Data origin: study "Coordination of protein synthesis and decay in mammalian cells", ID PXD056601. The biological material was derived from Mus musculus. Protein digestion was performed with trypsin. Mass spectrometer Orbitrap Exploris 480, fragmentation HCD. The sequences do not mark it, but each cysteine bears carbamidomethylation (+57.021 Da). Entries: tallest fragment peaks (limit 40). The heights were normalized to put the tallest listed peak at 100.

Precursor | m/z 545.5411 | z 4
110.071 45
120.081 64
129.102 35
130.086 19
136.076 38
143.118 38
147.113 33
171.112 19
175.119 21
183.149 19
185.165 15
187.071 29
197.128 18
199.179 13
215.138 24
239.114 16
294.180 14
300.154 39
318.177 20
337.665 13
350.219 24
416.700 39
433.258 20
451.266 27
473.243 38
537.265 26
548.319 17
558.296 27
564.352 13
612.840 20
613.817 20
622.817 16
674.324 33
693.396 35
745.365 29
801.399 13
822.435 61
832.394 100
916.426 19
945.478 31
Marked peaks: y1 (147.113); y2 (294.180); y4 (537.265); y5 (674.324); y5++ (337.665); y6 (745.365); y7 (832.394); y7++ (416.700); y8 (945.478); y8++ (473.243); y10++ (558.296); y11++ (622.817); b3 (350.219); b4 (451.266); b5 (564.352); b6 (693.396); b7 (822.435); y1-H2O (129.102); y1-NH3 (130.086); y11-H2O++ (613.817); b4-H2O (433.258); a2 (185.165); internal GL-CO (143.118); internal GL (171.112); internal EG (187.071); internal TI-H2O (197.128); internal TI (215.138); internal HT (239.114); internal IEG (300.154); imm H (110.071); imm F (120.081)
Peptide: IVHTIEEIEGLISAHDQFK
Estimated probability: 0.99
PTMs: none
Elemental formula: C98H155N25O31
Calculated monoisotopic mass: 2178.1321 Da
Mass error: +1.5 ppm
Explained intensity: 84%
Bond coverage: 14 of 18
Organism: Mus musculus
Neutral mass: 2178.135 Da
Order not fixed by the main ion series: I1-H3, G10-L11, D16-Q17